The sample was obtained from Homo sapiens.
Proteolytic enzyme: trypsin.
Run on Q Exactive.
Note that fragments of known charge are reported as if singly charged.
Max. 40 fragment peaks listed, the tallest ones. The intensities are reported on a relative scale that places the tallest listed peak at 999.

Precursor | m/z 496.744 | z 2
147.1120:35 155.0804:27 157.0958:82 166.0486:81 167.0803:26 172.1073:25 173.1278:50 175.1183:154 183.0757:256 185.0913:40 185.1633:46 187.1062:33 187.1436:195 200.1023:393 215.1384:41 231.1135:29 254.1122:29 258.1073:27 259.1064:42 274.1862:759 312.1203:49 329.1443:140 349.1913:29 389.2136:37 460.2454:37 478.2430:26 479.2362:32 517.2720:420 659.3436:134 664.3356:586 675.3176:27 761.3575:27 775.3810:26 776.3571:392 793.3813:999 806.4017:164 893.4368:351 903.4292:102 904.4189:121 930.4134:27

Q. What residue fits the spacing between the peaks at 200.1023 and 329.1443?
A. The gap amounts to 129.0420; the matching residue is glutamate (E) at residue mass 129.0426.

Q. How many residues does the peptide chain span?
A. A total of 9 residues.

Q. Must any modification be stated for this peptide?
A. None to report.

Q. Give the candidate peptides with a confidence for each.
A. AQEFGADVR, probability 0.99

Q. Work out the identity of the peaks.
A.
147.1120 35 ?
155.0804 27 ?
157.0958 82 ?
166.0486 81 ?
167.0803 26 ?
172.1073 25 a(2)
173.1278 50 ?
175.1183 154 y(1)
183.0757 256 b(2)-NH3
185.0913 40 ?
185.1633 46 ?
187.1062 33 ?
187.1436 195 ?
200.1023 393 b(2)
215.1384 41 ?
231.1135 29 ?
254.1122 29 ?
258.1073 27 internal QE
259.1064 42 ?
274.1862 759 y(2)
312.1203 49 b(3)-NH3
329.1443 140 b(3)
349.1913 29 ?
389.2136 37 y(3)
460.2454 37 y(4)
478.2430 26 ?
479.2362 32 ?
517.2720 420 y(5)
659.3436 134 ?
664.3356 586 y(6)
675.3176 27 ?
761.3575 27 ?
775.3810 26 ?
776.3571 392 y(7)-NH3
793.3813 999 y(7)
806.4017 164 ?
893.4368 351 ?
903.4292 102 y(8)-H2O
904.4189 121 y(8)-NH3
930.4134 27 ?